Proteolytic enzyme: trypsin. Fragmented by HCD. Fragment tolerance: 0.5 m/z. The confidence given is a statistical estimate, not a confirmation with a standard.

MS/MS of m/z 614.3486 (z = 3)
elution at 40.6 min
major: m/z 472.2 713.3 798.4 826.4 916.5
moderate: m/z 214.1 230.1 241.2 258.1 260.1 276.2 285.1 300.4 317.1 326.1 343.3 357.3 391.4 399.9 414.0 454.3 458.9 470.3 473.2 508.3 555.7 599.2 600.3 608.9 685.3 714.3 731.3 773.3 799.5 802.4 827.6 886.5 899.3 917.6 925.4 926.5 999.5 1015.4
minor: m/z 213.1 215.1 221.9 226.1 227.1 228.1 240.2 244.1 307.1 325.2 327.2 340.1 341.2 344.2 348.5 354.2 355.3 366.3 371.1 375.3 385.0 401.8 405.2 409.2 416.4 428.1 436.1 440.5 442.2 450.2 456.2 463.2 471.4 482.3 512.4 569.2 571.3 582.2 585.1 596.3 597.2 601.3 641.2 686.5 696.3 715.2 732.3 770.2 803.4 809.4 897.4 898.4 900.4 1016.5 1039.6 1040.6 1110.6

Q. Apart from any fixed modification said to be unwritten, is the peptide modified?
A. Nope.

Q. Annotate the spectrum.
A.
230.1 a2
258.1 b2
276.2 y2
354.2 b3-NH3
357.3 b6(2+)
371.1 b3
454.3 b8-H2O(2+) or y4-H2O
458.9 y8(2+)
463.2 b8(2+)
470.3 b4
471.4 b4 13C
472.2 y4
473.2 y4 13C
599.2 b5
600.3 y5
601.3 y5 13C
696.3 b6-NH3
713.3 b6
731.3 y6
732.3 y6 13C
798.4 a7
802.4 y7
803.4 y7 13C
809.4 b7-NH3
826.4 b7
827.6 b7 13C
916.5 y8
917.6 y8 13C
925.4 b8
926.5 b8 13C
1015.4 y9
1016.5 y9 13C
1039.6 b9
1040.6 b9 13C
1110.6 b10

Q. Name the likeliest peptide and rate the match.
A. {"TRLVENIVNAMKPVEK": "confident"}

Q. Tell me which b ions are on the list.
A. b2, b3, b4, b5, b6, b7, b8, b9 and b10.